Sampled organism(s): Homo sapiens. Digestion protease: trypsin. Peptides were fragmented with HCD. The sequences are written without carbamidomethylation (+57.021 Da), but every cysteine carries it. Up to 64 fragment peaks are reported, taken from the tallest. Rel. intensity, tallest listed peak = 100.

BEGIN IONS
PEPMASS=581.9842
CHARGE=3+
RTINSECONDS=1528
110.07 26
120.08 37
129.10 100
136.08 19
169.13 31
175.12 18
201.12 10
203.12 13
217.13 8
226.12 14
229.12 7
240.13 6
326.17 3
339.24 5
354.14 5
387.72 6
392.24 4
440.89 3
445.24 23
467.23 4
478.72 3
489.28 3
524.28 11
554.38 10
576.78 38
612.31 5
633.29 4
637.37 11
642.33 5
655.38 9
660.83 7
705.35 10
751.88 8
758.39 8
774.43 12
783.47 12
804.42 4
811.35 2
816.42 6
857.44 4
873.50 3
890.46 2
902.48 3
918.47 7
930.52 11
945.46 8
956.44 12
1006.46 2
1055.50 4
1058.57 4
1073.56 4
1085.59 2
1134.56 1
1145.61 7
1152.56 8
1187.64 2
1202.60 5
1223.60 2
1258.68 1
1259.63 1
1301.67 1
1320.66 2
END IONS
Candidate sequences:
  LKEDISQGVHISVYR (confidence 0.99)
Chemical formula: C77H126N22O24 | Monoisotopic mass: 1742.9315 Da | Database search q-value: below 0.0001 | Protein match: U4/U6 small nuclear ribonucleoprotein Prp3 (PRPF3, O43395) | Protein positions: 533-547 | Species: Homo sapiens | Precursor neutral mass: 1742.931 Da
Interpreted peaks: immonium H = 110.07; immonium Y = 136.08; y1 = 175.12; y6^2 = 387.72; y4 = 524.28; y5 = 637.37; y13^2 = 751.88; y6 = 774.43; y7 = 873.50; y8 = 930.52; y9 = 1058.57; y10 = 1145.61; y11 = 1258.68